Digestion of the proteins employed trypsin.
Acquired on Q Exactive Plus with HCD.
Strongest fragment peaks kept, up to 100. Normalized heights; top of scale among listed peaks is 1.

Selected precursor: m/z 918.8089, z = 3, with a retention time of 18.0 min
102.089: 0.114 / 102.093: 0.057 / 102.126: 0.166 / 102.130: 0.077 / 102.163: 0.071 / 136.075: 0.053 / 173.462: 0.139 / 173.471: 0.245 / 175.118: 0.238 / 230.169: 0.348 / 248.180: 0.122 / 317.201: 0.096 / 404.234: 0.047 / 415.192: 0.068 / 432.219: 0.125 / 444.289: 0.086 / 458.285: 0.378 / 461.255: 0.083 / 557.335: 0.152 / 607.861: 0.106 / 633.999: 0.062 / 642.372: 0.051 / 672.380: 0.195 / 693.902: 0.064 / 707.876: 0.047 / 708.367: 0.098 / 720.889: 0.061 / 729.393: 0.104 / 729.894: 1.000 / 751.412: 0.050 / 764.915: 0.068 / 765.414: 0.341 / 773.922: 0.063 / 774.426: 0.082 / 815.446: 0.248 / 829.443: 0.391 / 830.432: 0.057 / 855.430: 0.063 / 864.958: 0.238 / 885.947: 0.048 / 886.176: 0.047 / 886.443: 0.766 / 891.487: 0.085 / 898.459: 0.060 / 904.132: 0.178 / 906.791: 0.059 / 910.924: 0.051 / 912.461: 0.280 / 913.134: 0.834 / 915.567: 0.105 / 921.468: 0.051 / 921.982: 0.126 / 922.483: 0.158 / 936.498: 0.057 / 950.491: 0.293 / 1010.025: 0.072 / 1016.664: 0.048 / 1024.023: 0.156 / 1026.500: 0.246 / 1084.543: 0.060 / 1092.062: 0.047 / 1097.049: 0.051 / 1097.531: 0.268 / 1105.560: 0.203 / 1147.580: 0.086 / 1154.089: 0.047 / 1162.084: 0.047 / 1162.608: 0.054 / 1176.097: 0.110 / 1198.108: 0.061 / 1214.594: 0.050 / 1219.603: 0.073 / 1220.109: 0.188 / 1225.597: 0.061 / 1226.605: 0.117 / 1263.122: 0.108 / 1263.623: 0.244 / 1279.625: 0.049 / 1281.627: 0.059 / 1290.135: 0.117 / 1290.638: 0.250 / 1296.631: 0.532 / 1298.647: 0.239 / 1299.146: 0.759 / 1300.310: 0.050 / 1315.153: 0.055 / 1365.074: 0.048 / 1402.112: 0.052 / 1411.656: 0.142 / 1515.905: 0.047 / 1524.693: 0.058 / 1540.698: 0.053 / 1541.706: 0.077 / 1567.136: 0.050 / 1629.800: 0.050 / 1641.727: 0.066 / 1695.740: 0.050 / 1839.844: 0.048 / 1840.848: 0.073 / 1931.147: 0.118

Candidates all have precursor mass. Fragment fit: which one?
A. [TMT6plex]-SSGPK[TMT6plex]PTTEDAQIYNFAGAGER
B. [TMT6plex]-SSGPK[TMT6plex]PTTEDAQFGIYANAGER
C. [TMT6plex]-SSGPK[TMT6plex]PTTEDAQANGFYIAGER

Answer C: [TMT6plex]-SSGPK[TMT6plex]PTTEDAQANGFYIAGER. Matched b and y ion counts: 25 for A, 25 for B and 34 for C.

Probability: 99%
Peaks accounted for:
| m/z | ion |
|---|---|
| 729.894 | b10++ |
| 913.134 | parent-NH3+++ |
| 1296.631 | y12+ |
| 829.443 | b12++ |
| 458.285 | b5++ |
| 230.169 | intact tag |
| 765.414 | b11++ |
| 950.491 | b15++ |
| 912.461 | y8+ |
| 1097.531 | y10+ |
| 1290.638 | b21++ |
| 1026.500 | y9+ |
| 175.118 | y1+ |
| 864.958 | b13++ |
| 1105.560 | b17++ |
| 672.380 | b9++ |
| 1220.109 | y21++ M+1 |
| 922.483 | b14++ M+1 |
| 1024.023 | b16++ |
| 557.335 | b7++ |
| 1411.656 | y13+ |
| 921.982 | b14++ |
| 432.219 | y4+ |
| 1176.097 | y20++ |
| 607.861 | b8++ |
| 915.567 | b5+ |
| 708.367 | y6+ |
| 317.201 | b1+ |
| 1147.580 | y19++ |
| 461.255 | b3+ |
| 1541.706 | y14+ M+1 |
| 1840.848 | y17+ M+1 |
| 1219.603 | y21++ |
| 415.192 | y4-NH3+ |
| 1641.727 | y15+ |
| 855.430 | y7+ |
| 1225.597 | y11+ |
| 720.889 | b10-H2O++ |
| 1281.627 | b21-H2O++ |
| 136.075 | immonium Y |
| 1540.698 | y14+ |
| 1097.049 | b17-NH3++ |
| 1839.844 | y17+ |
| 1162.084 | b18++ |
| 404.234 | b2+ |